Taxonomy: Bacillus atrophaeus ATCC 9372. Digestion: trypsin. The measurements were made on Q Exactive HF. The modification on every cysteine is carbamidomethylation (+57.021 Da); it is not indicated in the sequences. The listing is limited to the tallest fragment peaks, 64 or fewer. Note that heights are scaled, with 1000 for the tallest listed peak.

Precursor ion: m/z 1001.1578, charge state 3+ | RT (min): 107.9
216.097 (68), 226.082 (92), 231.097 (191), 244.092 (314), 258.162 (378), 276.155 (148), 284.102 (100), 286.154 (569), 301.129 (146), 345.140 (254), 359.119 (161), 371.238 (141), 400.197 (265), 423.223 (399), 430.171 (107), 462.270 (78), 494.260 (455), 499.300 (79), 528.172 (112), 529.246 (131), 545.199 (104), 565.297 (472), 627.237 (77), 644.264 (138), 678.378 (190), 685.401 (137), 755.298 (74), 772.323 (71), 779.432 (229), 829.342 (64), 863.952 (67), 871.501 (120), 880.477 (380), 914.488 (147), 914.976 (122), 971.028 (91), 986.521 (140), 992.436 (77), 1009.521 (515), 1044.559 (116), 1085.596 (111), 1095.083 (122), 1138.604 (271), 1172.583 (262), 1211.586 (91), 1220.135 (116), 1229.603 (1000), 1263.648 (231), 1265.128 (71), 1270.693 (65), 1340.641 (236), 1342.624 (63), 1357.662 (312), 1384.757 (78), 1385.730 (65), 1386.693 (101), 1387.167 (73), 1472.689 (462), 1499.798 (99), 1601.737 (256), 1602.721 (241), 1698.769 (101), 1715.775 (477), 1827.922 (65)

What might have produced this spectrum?
TENMSYSTFITNLDNGKVDSVSVQPVR
Estimated confidence: firm, 99%
Alternatives: nothing close

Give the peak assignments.
231.097: b2, 345.140: b3, 371.238: y3, 499.300: y4, 545.199: b5-H2O, 685.401: y6, 863.952: y16²⁺, 871.501: y8, 914.488: y17²⁺, 971.028: y18²⁺, 986.521: y9, 1044.559: y19²⁺, 1085.596: y10, 1095.083: y20²⁺, 1138.604: y21²⁺, 1220.135: y22²⁺, 1263.648: y23²⁺, 1270.693: y12, 1384.757: y13, 1499.798: y14
Probably co-isolated: VWNEDQGYETTLAAFEK, charge 2, m/z 1000.97; its peaks: 276.155: y2, 286.154: b2, 400.197: b3, 423.223: y3, 494.260: y4, 565.297: y5, 644.264: b5, 772.323: b6, 779.432: y7, 880.477: y8, 1009.521: y9, 1172.583: y10, 1229.603: y11, 1357.662: y12, 1472.689: y13, 1601.737: y14, 1715.775: y15